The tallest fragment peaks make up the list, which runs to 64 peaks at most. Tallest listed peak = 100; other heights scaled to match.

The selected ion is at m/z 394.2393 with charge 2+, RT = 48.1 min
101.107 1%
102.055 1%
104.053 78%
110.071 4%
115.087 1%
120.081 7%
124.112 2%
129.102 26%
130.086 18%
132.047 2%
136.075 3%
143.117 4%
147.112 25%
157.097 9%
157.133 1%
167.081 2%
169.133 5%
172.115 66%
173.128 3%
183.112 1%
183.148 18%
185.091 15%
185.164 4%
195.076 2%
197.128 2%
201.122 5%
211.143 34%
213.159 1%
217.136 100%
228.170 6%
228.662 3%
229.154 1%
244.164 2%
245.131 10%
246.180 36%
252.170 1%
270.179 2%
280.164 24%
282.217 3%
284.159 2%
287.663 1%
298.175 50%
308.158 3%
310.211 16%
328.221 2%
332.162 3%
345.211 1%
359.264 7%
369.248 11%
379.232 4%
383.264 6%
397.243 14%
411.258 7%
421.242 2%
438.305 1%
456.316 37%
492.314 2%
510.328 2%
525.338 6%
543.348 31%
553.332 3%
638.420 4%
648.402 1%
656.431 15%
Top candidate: MLSPLVK, almost certain, 99%
PTMs: none | Chemical formula: C36H66N8O9S | Monoisotopic mass: 786.4673 Da | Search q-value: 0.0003
Assigned peaks:
101.107: immonium K
104.053: immonium M
129.102: y1-H2O
130.086: y1-NH3
147.112: y1
157.097: internal SP-CO
167.081: internal SP-H2O
173.128: internal LS-CO
183.112: internal LS-H2O
183.148: internal PL-CO
185.091: internal SP
185.164: internal LV-CO
201.122: internal LS
211.143: internal PL
213.159: internal LV
217.136: a2
228.170: y2-H2O
228.662: y4 2+
229.154: y2-NH3
245.131: b2
246.180: y2
280.164: internal LSP-H2O
298.175: internal LSP
310.211: internal PLV
332.162: b3
359.264: y3
397.243: internal SPLV
411.258: internal LSPL
438.305: y4-H2O
456.316: y4
525.338: y5-H2O
543.348: y5
638.420: y6-H2O
656.431: y6

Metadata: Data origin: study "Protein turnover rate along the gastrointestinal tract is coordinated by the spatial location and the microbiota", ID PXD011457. The sample analysed here came from Mus musculus. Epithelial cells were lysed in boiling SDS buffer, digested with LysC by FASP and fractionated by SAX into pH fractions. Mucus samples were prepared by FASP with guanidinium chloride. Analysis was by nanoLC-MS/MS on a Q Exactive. Recorded for this sample: fraction: SAX fraction pH 11. For these spectra the fragmentation method was HCD.